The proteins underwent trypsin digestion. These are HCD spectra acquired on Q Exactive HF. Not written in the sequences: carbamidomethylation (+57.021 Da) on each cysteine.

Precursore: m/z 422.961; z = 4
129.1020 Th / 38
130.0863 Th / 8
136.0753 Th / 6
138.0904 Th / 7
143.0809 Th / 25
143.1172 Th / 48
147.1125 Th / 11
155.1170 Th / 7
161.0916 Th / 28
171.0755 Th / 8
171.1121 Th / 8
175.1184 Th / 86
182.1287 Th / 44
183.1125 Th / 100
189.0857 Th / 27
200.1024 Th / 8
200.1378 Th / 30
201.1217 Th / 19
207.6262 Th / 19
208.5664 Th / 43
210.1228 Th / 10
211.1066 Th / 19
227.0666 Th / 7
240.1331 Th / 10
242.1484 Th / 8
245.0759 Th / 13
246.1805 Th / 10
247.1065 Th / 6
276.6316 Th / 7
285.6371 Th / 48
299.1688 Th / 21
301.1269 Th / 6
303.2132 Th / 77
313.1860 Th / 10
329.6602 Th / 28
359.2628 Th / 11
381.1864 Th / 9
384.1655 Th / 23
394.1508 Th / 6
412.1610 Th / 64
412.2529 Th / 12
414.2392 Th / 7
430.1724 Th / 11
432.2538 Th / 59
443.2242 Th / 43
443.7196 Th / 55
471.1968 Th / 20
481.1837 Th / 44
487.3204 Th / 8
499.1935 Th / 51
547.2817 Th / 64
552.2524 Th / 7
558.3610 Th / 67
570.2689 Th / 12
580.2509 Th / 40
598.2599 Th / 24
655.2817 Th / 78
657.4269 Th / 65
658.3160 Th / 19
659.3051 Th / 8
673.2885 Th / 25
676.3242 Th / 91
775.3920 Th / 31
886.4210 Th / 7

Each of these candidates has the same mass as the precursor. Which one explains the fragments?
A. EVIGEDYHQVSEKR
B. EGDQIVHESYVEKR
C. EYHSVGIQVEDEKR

Which one? C, EYHSVGIQVEDEKR. Matched b and y ions: 3 for A, 3 for B and 8 for C.

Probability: 0.99
Assigned peaks: [(136.0753, "immonium Y"), (143.1172, "internal GI-CO"), (171.1121, "internal GI"), (175.1184, "y1"), (207.6262, "y3-H2O++"), (227.0666, "internal ED-H2O"), (242.1484, "internal IQ"), (245.0759, "internal ED"), (299.1688, "internal GIQ"), (301.1269, "internal YH"), (303.2132, "y2"), (329.6602, "y5-H2O++"), (381.1864, "internal HSVG"), (412.1610, "b3-H2O"), (430.1724, "b3"), (432.2538, "y3"), (443.2242, "y7-H2O++"), (443.7196, "y7-NH3++"), (499.1935, "b4-H2O"), (547.2817, "y4"), (598.2599, "b5-H2O"), (655.2817, "b6-H2O"), (658.3160, "y5-H2O"), (673.2885, "b6"), (676.3242, "y5"), (775.3920, "y6"), (886.4210, "y7-NH3")]